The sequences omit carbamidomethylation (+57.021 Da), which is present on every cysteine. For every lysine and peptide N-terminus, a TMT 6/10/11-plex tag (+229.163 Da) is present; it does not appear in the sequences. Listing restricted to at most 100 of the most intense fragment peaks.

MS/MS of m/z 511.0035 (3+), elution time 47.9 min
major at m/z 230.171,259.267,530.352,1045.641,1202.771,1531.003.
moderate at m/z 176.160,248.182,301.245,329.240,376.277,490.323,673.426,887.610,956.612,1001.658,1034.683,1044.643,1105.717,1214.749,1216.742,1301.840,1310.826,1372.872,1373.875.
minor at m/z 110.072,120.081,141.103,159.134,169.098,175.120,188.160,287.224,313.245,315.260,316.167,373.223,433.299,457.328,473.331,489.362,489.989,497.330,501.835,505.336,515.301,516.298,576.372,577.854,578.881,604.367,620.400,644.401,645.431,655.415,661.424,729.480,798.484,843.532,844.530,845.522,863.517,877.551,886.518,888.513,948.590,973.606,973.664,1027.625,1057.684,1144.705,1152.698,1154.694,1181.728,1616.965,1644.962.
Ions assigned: [(120.081, "immonium F"), (230.171, "whole tag"), (301.245, "a1"), (316.167, "internal-PAF"), (329.240, "b1"), (376.277, "y1"), (433.299, "y2"), (497.330, "b3"), (505.336, "precursor-NH3(3+)"), (530.352, "y3"), (576.372, "internal-AFK"), (644.401, "b4"), (673.426, "internal-PAFK"), (887.610, "y4"), (973.664, "a5"), (1001.658, "b5"), (1034.683, "y5"), (1105.717, "y6"), (1202.771, "y7"), (1531.003, "precursor")]
Proposed peptide: VPAFKPGK
Chance of being right: 0.99
Modified residues: only the fixed ones
Chemical formula: C65[13C]12H126N13[15N]3O15
Calculated mass: 1529.9902 Da
Bond coverage: 7 of 7
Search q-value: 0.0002
From protein: DNA-binding protein HU 1 (hbs, P08821)
Position in protein: 76-83
Observed mass: 1529.989 Da

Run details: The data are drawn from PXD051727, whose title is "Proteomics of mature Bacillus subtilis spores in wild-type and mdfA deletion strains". Sampled organism(s): Bacillus subtilis PY79. Recorded for this sample: strain: PY79; material: mature spores; extract: high pH reversed-phase peptide fraction; fraction: 8. Protein digestion was performed with trypsin. Spectrometer: Orbitrap Fusion.